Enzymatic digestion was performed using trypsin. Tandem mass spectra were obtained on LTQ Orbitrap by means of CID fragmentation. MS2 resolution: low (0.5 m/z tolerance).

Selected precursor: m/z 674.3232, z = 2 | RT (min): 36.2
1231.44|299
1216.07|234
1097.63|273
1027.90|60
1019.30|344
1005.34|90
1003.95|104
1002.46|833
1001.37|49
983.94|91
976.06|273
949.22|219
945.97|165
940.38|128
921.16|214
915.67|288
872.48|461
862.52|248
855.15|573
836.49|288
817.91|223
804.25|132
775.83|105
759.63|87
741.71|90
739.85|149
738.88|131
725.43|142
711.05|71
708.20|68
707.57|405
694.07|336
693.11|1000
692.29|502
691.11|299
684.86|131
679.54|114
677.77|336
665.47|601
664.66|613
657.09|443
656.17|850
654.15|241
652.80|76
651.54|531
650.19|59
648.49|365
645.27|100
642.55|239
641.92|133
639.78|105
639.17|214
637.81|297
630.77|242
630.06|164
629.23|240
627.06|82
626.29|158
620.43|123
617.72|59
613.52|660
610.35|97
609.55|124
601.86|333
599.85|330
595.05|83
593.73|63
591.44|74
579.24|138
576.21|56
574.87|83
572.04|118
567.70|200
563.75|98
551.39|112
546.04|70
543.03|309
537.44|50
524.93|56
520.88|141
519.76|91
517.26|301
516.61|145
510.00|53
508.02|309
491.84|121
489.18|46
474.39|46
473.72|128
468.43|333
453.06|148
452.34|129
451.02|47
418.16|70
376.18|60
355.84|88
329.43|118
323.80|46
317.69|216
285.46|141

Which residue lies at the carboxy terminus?
R, that is, arginine.

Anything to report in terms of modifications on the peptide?
Nope.

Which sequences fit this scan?
NNGSIGNNTFPGR, probability 0.85; else anything else, probability 0.15

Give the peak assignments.
855.15 = b9-NH3, 1019.30 = b10, 543.03 = b6, 691.11 = y6, 639.17 = b7-H2O, 524.93 = b6-H2O, 1001.37 = b10-H2O